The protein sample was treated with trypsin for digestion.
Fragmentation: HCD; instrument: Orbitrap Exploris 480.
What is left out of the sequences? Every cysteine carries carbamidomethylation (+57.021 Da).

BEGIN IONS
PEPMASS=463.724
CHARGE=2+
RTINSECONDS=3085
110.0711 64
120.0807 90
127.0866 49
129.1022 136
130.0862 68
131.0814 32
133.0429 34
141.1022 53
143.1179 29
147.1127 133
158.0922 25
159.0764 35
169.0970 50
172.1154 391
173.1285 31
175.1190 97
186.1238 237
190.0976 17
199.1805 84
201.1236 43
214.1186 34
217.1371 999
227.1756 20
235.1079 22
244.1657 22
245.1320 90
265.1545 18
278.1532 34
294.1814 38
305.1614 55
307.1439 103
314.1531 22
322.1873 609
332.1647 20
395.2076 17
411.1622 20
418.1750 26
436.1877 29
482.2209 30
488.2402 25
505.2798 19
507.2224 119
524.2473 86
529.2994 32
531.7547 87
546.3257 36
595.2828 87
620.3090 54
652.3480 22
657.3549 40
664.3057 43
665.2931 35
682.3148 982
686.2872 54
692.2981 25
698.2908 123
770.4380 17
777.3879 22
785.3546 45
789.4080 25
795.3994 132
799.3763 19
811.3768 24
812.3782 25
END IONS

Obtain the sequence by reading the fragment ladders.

At charge 2+, a precursor m/z of 463.724 gives a neutral mass of 925.433 Da.

For the y series, read from the C-terminus and start from water plus a proton (19.018):
y1 175.1190: +156.1012 = R
y2 322.1873: +147.0683 = F
y4 524.2473: +202.0600 = a mass that would fit A + M, or D + S
y5 595.2828: +71.0355 = A
y6 682.3148: +87.0320 = S
y7 795.3994: +113.0846 = L/I
MH+ - last y ion: 131.04 = M

b ions, from the N-terminus, starting at a proton (1.007):
b2 245.1320: +244.1247 = a mass that would fit F + P, or L/I + M
b3 332.1647: +87.0327 = S

Sequence with mass gaps: MLSA(202.0600 Da)FR. Any L could be I.

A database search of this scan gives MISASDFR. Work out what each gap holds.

The gap of 202.0600 is SD, calculated 202.059.
Calculated mass 925.433 Da; observed 925.433 Da.

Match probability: 99%
Marked peaks: 175.1190: y1 | 322.1873: y2 | 524.2473: y4 | 595.2828: y5 | 682.3148: y6 | 795.3994: y7 | 245.1320: b2 | 332.1647: b3 | 158.0922: y1-NH3 | 305.1614: y2-NH3 | 507.2224: y4-NH3 | 664.3057: y6-H2O | 665.2931: y6-NH3 | 777.3879: y7-H2O | 314.1531: b3-H2O | 217.1371: a2 | 131.0814: int SA-CO | 159.0764: int SA | 173.1285: int IS-CO | 201.1236: int IS | 120.0807: F immonium
Likely also present: KITADQLLAECK (3+), giving 147.1127: y1 | 307.1439: y2 | 436.1877: y3 | 529.2994: b5 | 620.3090: y5 | 657.3549: b6 | 770.4380: b7